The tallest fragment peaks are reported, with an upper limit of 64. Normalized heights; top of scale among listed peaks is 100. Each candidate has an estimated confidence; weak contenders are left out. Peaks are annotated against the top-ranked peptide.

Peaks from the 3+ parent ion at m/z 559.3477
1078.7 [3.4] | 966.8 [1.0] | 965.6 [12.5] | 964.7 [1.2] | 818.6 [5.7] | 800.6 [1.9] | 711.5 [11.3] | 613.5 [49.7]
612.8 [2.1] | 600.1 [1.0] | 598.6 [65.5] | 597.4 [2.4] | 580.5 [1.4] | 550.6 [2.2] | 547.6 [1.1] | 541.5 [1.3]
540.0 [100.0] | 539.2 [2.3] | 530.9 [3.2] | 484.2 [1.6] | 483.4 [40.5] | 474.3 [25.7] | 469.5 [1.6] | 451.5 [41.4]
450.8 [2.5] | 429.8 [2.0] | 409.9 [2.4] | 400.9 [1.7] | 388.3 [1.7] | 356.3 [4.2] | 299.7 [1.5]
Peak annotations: y1+ at 451.5, y2+ at 598.6, y3+ at 711.5, y3++ at 356.3, y4++ at 429.8, b5+ at 818.6, b5++ at 409.9, b6+ at 965.6, b6++ at 483.4, b7+ at 1078.7, b7++ at 540.0, b8++ at 613.5, b6-H2O++ at 474.3, b7-H2O++ at 530.9, b6+ 13C at 966.8
Interpretation: (tmtpro)-IIADTFLFK(tmtpro) 0.99
Modified residues: a TMTpro tag on the N-terminus and a TMTpro tag on K9
Chemical formula: C69[13C]14H132N12[15N]4O19
Precursor mass error: +0.4 ppm
Cleavages seen: 4 of 8
Taxon: Mus musculus
Neutral mass: 1675.021 Da
Order taken from the database: I1-T5

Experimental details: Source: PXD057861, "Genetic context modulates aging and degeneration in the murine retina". Organism: Mus musculus. Recorded for this sample: material: retina; mixed conditions: nine mouse strains at 4, 12 and 18 months, both sexes, plus pooled carrier channel. Protein cleavage by trypsin. The instrument was Orbitrap Eclipse, and the fragmentation method was CID. Fragment m/z values are accurate only to about 0.5.